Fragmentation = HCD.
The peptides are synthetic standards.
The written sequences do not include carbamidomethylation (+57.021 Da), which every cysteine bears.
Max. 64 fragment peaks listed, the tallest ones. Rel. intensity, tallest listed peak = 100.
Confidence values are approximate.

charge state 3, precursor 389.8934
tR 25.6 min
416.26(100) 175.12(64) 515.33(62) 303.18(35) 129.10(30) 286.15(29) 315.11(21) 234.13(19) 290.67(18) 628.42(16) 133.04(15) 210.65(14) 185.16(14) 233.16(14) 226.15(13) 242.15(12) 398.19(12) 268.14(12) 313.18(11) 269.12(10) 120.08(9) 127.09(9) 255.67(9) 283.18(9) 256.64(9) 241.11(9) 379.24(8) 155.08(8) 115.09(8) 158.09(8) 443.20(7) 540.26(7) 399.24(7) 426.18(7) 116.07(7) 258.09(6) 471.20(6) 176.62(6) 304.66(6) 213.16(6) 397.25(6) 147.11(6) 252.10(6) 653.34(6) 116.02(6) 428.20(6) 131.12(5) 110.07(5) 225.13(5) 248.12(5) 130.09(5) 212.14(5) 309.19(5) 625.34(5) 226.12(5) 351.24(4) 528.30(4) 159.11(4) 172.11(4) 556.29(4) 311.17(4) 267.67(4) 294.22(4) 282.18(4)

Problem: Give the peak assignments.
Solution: y3 = 416.26, y1 = 175.12, y4 = 515.33, y2 = 303.18, y2-NH3 = 286.15, int. GPC = 315.11, y5 = 628.42, imm. C(cam) = 133.04, int. LV-CO = 185.16, b2 = 226.15, int. IQ = 242.15, int. GP-CO = 127.09, b3 = 283.18, int. GP = 155.08, y1-NH3 = 158.09, int. KGPC = 443.20, b5 = 540.26, y3-NH3 = 399.24, int. PC = 258.09, int. LV = 213.16, b6 = 653.34, int. GPCL = 428.20

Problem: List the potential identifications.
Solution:
#1 PKGPCLVIQR	99%

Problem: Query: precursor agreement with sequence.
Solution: With a calculated m/z of 389.8937, the error comes to -0.9 ppm.